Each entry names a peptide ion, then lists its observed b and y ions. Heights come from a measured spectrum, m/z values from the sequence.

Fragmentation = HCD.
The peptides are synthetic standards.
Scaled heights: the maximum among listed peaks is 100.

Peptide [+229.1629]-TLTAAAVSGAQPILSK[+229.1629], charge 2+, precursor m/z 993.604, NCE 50
331.2179 100 b1
376.2757 19 y1
444.3019 62 b2
463.3078 21 y2
545.3496 77 b3
576.3918 11 y3
616.3867 76 b4
687.4238 67 b5
689.4759 2 y4
758.4610 36 b6
786.5287 4 y5
857.5294 7 b7
944.5614 2 b8
1001.5829 2 b9

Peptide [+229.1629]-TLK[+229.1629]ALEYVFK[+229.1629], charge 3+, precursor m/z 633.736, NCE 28
331.2179 5 b1
376.2757 25 y1
401.2836 17 b3^2
436.8021 18 b4^2
493.3441 49 b5^2
523.3442 61 y2
557.8654 100 b6^2
622.4125 27 y3
639.3971 67 b7^2
688.9313 82 b8^2
728.4524 7 y8^2
762.4655 11 b9^2
784.9944 11 y9^2
785.4759 38 y4
914.5185 18 y5

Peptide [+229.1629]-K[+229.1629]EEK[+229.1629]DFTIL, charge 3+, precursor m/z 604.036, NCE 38
132.1019 42 y1
245.1860 42 y2
294.2177 33 b1^2
358.7390 50 b2^2
423.2603 42 b3^2
601.8892 8 b4^2
659.4027 100 b5^2
732.9369 50 b6^2
783.4608 92 b7^2
840.0028 8 b8^2

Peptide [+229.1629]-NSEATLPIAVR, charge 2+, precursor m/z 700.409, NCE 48
175.1190 100 y1
274.1874 11 y2
344.2131 35 b1
345.2245 15 y3
431.2452 20 b2
458.3085 3 y4
555.3613 23 y5
560.2878 47 b3
631.3249 48 b4
668.4454 6 y6
732.3726 60 b5
769.4930 3 y7
840.5302 9 y8
845.4566 19 b6
969.5728 2 y9
1056.6047 4 y10

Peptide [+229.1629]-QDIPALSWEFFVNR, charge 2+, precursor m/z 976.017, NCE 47
175.1190 16 y1
289.1619 4 y2
358.2288 24 b1
388.2303 3 y3
473.2557 100 b2
535.2987 2 y4
586.3398 17 b3
682.3671 6 y5
683.3926 4 b4
754.4297 8 b5
811.4097 1 y6
867.5137 3 b6
954.5458 3 b7
1365.6949 2 y11

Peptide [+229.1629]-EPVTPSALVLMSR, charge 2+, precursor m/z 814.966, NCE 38
175.1190 14 y1
262.1510 4 y2
359.2128 100 b1
393.1915 4 y3
456.2656 13 b2
487.2786 1 y9^2
506.2755 5 y4
537.8024 1 y10^2
555.3340 12 b3
605.3439 4 y5
656.3817 19 b4
718.4280 2 y6
789.4651 3 y7
840.4664 2 b6
876.4971 3 y8
911.5035 12 b7
973.5499 27 y9
1024.5876 9 b8
1074.5975 11 y10
1123.6560 4 b9
1173.6660 4 y11
1236.7401 2 b10
1270.7188 62 y12
1454.8126 2 b12

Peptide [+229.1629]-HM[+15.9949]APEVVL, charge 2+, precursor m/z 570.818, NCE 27
132.1019 1 y1
231.1703 11 y2
341.6808 2 b4^2
367.2291 1 b1
406.2021 40 b5^2
455.7363 100 b6^2
505.2705 26 b7^2
514.2645 2 b2
556.3341 2 y5
585.3016 12 b3
811.3970 6 b5
910.4654 15 b6
1009.5338 2 b7

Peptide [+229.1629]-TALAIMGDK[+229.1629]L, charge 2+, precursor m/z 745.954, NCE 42
132.1019 8 y1
331.2179 61 b1
402.2550 84 b2
489.3598 77 y2
515.3391 74 b3
586.3762 100 b4
604.3867 6 y3
661.4082 24 y4
680.4072 6 b9^2
699.4603 38 b5
792.4487 32 y5
830.5007 10 b6
887.5222 6 b7
905.5328 16 y6
976.5699 14 y7
1002.5491 14 b8
1089.6539 8 y8
1160.6910 6 y9

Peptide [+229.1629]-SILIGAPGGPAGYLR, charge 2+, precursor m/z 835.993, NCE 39
175.1190 39 y1
288.2030 6 y2
317.2022 100 b1
430.2863 95 b2
444.2403 2 y9^2
508.2878 4 y4
543.3704 81 b3
579.3250 2 y5
656.4544 23 b4
676.3777 5 y6
713.4759 32 b5
733.3992 4 y7
784.5130 27 b6
790.4206 4 y8
887.4734 33 y9
938.5872 2 b8
958.5105 7 y10
995.6087 7 b9
1015.5320 37 y11
1128.6160 18 y12
1220.7201 1 b12
1241.7001 13 y13
1354.7842 5 y14
1496.8674 1 b14

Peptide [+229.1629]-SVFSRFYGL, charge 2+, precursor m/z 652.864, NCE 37
132.1019 22 y1
189.1234 42 y2
317.2022 67 b1
352.1867 18 y3
403.7397 100 b5^2
416.2707 67 b2
477.2740 16 b6^2
499.2551 4 y4
558.8056 19 b7^2
563.3391 69 b3
587.3163 24 b8^2
650.3711 30 b4
655.3562 8 y5
742.3882 10 y6
806.4722 3 b5
889.4567 21 y7
988.5251 21 y8

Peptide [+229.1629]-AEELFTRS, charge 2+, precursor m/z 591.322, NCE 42
106.0499 2 y1
262.1510 7 y2
301.2073 20 b1
363.1987 7 y3
430.2499 27 b2
510.2671 7 y4
538.8005 8 b7^2
559.2925 100 b3
623.3511 19 y5
672.3766 76 b4
752.3937 14 y6
819.4450 28 b5
881.4363 8 y7
920.4927 9 b6

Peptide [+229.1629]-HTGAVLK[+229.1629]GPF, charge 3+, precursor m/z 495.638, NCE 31
166.0863 2 y1
234.6420 2 b2^2
263.1390 27 y2
298.6713 48 b4^2
320.1605 25 y3
348.2055 30 b5^2
367.2291 8 b1
395.7549 4 y5^2
404.7476 4 b6^2
445.2891 2 y6^2
468.2768 3 b2
525.2983 6 b3
583.3765 100 b7^2
596.3354 45 b4
611.8873 58 b8^2
677.4184 38 y4
695.4038 24 b5
790.5024 26 y5
808.4879 3 b6
889.5709 3 y6

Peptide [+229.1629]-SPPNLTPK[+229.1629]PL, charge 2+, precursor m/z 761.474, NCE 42
229.1547 12 y2
317.2022 92 b1
414.2550 5 b2
511.3078 1 b3
554.8500 4 y8^2
586.4125 11 y3
603.3764 25 y9^2
625.3507 22 b4
647.4002 12 b8^2
683.4653 100 y4
738.4348 17 b5
784.5130 21 y5
839.4824 16 b6
897.5970 5 y6
1011.6400 5 y7
1108.6927 9 y8
1205.7455 11 y9

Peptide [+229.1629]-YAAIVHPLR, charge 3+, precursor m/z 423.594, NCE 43
175.1190 50 y1
193.1315 2 y3^2
261.6610 3 y4^2
288.2030 8 y2
385.2558 57 y3
393.2336 32 b1
464.2707 74 b2
522.3147 12 y4
535.3077 100 b3
621.3831 6 y5
648.3918 20 b4
747.4603 2 b5